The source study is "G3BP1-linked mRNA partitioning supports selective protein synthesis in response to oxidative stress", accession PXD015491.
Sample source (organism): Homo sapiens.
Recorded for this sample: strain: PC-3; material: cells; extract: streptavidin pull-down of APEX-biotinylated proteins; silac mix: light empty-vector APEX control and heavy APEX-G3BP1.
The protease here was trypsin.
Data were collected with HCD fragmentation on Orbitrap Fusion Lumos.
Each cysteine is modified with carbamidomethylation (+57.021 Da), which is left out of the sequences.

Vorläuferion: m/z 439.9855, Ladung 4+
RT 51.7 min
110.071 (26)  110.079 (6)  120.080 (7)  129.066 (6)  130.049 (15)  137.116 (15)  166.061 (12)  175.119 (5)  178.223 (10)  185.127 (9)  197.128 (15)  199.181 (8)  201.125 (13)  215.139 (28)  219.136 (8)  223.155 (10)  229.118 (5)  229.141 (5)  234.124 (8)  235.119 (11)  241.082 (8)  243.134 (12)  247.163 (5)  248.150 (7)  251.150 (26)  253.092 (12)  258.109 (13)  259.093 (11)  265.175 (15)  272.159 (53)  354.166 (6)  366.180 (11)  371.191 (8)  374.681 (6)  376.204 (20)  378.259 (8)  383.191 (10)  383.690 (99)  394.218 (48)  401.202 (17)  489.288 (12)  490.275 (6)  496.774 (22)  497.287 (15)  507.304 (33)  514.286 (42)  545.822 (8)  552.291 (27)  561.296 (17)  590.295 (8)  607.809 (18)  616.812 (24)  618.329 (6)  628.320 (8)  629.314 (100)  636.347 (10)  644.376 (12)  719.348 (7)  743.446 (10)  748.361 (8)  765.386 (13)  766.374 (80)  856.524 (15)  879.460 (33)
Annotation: 185.127 y1 +R(+10), 272.159 y2 +S, 401.202 y3 +E, 514.286 y4 +L, 629.314 y5 +D, 766.374 y6 +H, 383.690 y6(2+), 879.460 y7 +L, 496.774 y8(2+) +I, 561.296 y9(2+) +E, 265.175 b2 +K(+8)Q, 394.218 b3 +E, 507.304 b4 +L, 636.347 b5 +E, 765.386 b6 +E, 383.191 y3-H2O, 552.291 y9-H2O(2+), 616.812 y10-H2O(2+), 247.163 b2-H2O, 248.150 b2-NH3, 376.204 b3-H2O, 489.288 b4-H2O, 490.275 b4-NH3, 618.329 b5-H2O, 748.361 b6-NH3, 374.681 b6-NH3(2+), 201.125 DL-CO internal, 215.139 EL-CO internal, 223.155 LH-CO internal, 229.118 DL internal, 241.082 EE-H2O internal, 243.134 EL internal, 251.150 LH internal, 253.092 HD internal, 258.109 QE internal, 259.093 EE internal, 366.180 LHD internal, 371.191 QEL internal, 110.071 Imm-H
Proposed sequence: K(+8)QELEEILHDLESR(+10)
Reliability: 0.99
Calculated mass: 1755.9122 Da | Share of listed intensity explained: 79% | Backbone bonds with an ion: 12 of 13 | Neutral mass: 1755.913 Da